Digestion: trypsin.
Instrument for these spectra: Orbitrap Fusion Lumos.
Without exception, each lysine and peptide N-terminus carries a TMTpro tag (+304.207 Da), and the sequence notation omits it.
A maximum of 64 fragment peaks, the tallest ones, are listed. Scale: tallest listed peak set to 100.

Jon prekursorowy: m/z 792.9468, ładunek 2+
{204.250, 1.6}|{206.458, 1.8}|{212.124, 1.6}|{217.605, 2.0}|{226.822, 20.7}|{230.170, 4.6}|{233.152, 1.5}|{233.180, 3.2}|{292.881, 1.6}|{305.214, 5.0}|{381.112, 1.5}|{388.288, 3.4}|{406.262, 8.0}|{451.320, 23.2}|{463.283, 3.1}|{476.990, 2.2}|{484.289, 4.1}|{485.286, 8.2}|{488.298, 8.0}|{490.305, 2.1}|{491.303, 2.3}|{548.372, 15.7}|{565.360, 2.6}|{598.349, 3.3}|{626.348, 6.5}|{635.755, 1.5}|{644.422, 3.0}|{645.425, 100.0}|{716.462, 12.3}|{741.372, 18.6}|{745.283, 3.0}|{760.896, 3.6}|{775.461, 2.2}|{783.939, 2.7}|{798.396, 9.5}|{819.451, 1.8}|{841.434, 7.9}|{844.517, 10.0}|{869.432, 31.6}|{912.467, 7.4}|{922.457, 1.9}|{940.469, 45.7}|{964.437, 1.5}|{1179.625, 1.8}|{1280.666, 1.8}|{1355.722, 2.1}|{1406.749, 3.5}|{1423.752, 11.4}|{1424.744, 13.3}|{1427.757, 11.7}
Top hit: TGYDGAAPPK
Assignment confidence: confident
PTMs: only the fixed ones; Chemical formula: C59[13C]14H115N13[15N]4O21; Monoisotopic mass: 1583.8805 Da; Error: -0.9 ppm; Explained intensity: 69%; Cleavages seen: 9 of 9; Order taken from the database: none
Interpreted peaks: 645.425 -> y3; 940.469 -> b7; 869.432 -> b6; 451.320 -> y1; 741.372 -> b4; 548.372 -> y2; 716.462 -> y4; 844.517 -> y6; 798.396 -> b5; 406.262 -> b1; 841.434 -> a6; 626.348 -> b3; 305.214 -> intact tag; 598.349 -> a3; 463.283 -> b2; 783.939 -> precursor-H2O++; 922.457 -> b7-H2O; 1179.625 -> y9